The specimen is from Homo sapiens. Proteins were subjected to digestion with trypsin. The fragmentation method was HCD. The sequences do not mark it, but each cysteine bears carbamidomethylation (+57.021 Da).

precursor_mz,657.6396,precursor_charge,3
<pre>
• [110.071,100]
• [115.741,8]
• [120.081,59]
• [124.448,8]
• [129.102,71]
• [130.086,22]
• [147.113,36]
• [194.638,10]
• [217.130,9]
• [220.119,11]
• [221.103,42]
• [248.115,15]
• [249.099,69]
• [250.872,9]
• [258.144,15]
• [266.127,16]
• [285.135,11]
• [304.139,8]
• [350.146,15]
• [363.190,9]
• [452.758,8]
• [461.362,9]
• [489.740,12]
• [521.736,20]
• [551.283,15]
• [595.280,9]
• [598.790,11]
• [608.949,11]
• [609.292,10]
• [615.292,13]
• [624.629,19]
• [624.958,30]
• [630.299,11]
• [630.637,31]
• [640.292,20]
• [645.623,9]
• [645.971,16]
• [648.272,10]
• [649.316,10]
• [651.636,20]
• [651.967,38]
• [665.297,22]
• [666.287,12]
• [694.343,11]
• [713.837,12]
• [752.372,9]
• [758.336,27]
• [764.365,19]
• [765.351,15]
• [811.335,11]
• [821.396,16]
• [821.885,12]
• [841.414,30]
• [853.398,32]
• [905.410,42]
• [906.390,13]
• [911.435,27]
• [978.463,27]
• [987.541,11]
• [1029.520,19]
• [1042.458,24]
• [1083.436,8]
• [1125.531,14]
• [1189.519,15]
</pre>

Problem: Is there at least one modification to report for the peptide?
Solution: Reportable modification: yes; oxidation on M13.

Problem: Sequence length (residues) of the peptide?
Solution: A total of 16 residues.

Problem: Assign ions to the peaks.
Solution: y1 147.11 | y3 363.19 | y6 758.34 | y7 905.41 | y8 1042.46 | y8++ 521.74 | y9 1189.52 | y9++ 595.28 | y14++ 853.40 | b2 266.13 | b5++ 285.14 | y1-H2O 129.10 | y1-NH3 130.09 | y2-H2O 258.14 | y6-CH4SO 694.34 | y7-CH4SO 841.41 | y8-CH4SO 978.46 | y8-CH4SO++ 489.74 | y9-CH4SO 1125.53 | y14-CH4SO++ 821.40 | b2-H2O 248.12 | b2-NH3 249.10 | b3-NH3 350.15 | b6-H2O 665.30 | b6-NH3 666.29 | b7-H2O 764.37 | b7-NH3 765.35 | b8-H2O 911.44 | prec-H2O+++ 651.64 | prec-NH3+++ 651.97 | imm. H 110.07 | imm. F 120.08

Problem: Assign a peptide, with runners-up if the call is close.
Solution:
  QHTTTNVFHFTFM[Oxidation]SEK: 0.99